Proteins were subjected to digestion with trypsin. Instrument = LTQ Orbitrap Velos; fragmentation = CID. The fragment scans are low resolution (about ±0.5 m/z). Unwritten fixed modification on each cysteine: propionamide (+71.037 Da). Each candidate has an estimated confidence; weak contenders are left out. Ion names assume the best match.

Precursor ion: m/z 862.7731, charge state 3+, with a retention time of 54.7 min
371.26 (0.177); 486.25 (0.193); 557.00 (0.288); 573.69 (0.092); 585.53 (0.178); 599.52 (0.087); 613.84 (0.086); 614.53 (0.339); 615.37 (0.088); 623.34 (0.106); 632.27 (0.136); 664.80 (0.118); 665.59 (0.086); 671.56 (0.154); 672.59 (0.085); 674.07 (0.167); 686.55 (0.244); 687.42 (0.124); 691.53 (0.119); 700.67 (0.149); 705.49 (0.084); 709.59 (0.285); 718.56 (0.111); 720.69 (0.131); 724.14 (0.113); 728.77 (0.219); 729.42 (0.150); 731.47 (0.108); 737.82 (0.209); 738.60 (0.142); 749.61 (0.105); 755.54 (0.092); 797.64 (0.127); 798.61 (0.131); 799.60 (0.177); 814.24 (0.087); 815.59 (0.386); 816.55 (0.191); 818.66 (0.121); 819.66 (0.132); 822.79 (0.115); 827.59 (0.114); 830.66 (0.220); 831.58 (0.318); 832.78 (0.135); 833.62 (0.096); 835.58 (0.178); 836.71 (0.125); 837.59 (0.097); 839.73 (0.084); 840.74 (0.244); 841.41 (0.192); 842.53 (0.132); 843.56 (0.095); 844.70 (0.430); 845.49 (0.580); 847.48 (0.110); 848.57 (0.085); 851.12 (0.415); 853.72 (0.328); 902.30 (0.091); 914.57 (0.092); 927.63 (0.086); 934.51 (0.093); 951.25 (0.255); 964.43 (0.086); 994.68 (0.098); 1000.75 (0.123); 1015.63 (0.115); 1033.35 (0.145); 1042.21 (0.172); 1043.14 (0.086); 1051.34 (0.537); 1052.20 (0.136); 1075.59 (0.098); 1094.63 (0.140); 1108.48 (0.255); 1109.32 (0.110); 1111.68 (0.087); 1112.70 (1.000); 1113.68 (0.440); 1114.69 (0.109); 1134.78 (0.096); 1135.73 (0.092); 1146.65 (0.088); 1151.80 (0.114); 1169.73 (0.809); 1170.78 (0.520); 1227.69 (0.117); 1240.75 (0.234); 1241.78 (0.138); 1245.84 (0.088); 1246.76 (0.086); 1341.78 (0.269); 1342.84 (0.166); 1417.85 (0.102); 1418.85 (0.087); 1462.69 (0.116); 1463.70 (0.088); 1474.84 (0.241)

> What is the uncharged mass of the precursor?
2585.297 Da = 3 × (m/z − 1.00728).

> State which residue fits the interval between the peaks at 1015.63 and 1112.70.
For a gap of 97.07, the match is proline (P), with residue mass 97.05.

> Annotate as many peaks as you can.
371.26 y3, 599.52 y5, 686.55 y6, 815.59 y7, 914.57 y8, 1015.63 y9, 1112.70 y10, 557.00 y10++, 1169.73 y11, 1240.75 y12, 1341.78 y13, 851.12 y16++, 614.53 b5, 1146.65 b10, 674.07 b12++, 1417.85 b13, 709.59 b13++, 1474.84 b14, 951.25 b18++, 994.68 b19++, 1094.63 y10-H2O, 1227.69 b11-H2O, 486.25 b4 or y4, 671.56 y13++ or b6, 1051.34 y20++ or b20++, 615.37 b5 M+1, 687.42 y6 M+1, 816.55 y7 M+1, 1113.68 y10 M+1, 1170.78 y11 M+1, 1241.78 y12 M+1, 1342.84 y13 M+1, 1418.85 b13 M+1

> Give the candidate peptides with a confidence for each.
EQDLKGQSM[Oxidation]IVTAGPTVESIDPVR (0.99)

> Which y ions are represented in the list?
y3, y5, y6, y7, y8, y9, y10, y11, y12, y13 and y16.

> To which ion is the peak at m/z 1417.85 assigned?
Peak at m/z 1417.85, assigned b13: the first 13 residues (EQDLKGQSMIVTA), charge 1+.

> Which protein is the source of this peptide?
Coenzyme A biosynthesis bifunctional protein CoaBC (coaBC, Q182S7), residues 182 to 205.

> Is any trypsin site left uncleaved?
Uncut after K5; total 1.